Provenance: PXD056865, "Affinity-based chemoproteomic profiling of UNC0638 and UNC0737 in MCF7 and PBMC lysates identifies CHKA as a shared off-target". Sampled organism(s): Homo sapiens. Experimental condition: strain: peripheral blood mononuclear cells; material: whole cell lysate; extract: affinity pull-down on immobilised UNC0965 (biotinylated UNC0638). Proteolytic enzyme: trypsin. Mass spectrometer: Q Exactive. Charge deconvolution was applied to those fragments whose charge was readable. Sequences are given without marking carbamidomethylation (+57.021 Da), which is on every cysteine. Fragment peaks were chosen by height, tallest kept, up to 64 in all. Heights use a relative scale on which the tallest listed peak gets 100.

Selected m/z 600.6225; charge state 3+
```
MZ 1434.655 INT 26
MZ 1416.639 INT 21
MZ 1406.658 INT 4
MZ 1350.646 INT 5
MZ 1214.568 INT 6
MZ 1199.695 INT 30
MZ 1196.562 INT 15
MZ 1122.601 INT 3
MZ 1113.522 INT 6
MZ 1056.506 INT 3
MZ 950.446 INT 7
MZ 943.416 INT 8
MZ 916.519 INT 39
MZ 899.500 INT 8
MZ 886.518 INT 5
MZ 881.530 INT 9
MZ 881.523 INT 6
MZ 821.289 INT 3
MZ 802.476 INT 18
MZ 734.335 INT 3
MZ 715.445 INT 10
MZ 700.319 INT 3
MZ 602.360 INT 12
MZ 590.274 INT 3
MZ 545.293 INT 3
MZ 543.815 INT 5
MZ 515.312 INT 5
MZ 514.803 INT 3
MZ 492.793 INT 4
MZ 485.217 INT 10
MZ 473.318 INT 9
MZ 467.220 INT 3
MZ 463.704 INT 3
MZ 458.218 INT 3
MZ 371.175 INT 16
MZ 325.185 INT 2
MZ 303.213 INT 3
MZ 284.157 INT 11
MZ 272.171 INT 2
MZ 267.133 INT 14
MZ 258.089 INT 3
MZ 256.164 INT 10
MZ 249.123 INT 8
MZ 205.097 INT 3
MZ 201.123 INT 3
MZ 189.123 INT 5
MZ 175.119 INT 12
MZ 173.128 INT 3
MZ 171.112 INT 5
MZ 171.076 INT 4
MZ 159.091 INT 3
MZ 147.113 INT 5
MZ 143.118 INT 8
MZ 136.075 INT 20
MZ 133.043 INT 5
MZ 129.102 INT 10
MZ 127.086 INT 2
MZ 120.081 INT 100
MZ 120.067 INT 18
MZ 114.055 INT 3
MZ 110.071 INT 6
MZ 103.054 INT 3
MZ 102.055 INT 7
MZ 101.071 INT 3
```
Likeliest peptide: CPLNPHSHLGTYGVFT
Match confidence: confident
Competing matches: none in contention
Mods: only the fixed ones
Elemental formula: C81H118N22O23S
Precursor error: -0.2 ppm
Matched intensity: 53%
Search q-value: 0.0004
Protein match: P-selectin (SELP, P16109)
Location: 807-822
Taxon: Homo sapiens
Precursor neutral mass: 1798.846 Da
Order not fixed by the main ion series: C1-P2, P5-H8, Y12-G13
Interpreted peaks: 102.055: y1-H2O, 110.071: imm H, 120.067: y1, 120.081: imm F, 133.043: a1, 136.075: imm Y, 143.118: LG-CO internal, 171.112: LG internal, 249.123: y2-H2O, 258.089: b2, 267.133: y2, 325.185: PLN internal, 371.175: b3, 463.704: b8-NH3 2+, 485.217: b4, 943.416: b8, 1056.506: b9, 1113.522: b10, 1196.562: b11-H2O, 1214.568: b11, 1406.658: a13, 1416.639: b13-H2O, 1434.655: b13